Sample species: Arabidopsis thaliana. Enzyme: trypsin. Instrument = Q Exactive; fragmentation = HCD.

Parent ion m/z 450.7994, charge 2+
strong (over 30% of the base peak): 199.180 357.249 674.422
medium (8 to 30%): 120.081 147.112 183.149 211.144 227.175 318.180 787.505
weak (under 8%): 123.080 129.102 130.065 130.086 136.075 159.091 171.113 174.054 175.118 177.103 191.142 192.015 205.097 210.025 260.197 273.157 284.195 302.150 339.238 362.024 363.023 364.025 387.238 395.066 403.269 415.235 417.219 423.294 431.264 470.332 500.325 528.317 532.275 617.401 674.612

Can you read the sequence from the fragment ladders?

The precursor ion at m/z 450.7994 carries charge 2+, so its neutral mass is 899.584 Da.

y fragments, read from the C-terminus, starting with one water and one proton (19.018):
y1 147.112: +128.094 = K
y2 260.197: +113.085 = L/I
y3 357.249: +97.052 = P
y4 470.332: +113.083 = L/I
y5 617.401: +147.069 = F
y6 674.422: +57.021 = G
y7 787.505: +113.083 = L/I
From the last y ion to the intact peptide (MH+): 113.09 = L/I

b series, N-terminal residue first, counted from a proton (1.007):
b2 227.175: +226.168 = possibly L/I + L/I
b3 284.195: +57.020 = G
b4 431.264: +147.069 = F

The matched sequence, ILGFIPIK, has a theoretical mass of 899.584 Da. The mass differences alone cannot distinguish L from I.

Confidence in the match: 99%
Ion assignments: imm F at 120.081; y1-H2O at 129.102; y1-NH3 at 130.086; y1 at 147.112; int(LG) at 171.113; int(GF-CO) at 177.103; int(IP-CO) at 183.149; a2 at 199.180; int(GF) at 205.097; int(IP) at 211.144; b2 at 227.175; y2 at 260.197; b3 at 284.195; int(LGF) at 318.180; y3-H2O at 339.238; y3 at 357.249; a4 at 403.269; int(GFIP) at 415.235; b4 at 431.264; y4 at 470.332; y5 at 617.401; y6 at 674.422; y7 at 787.505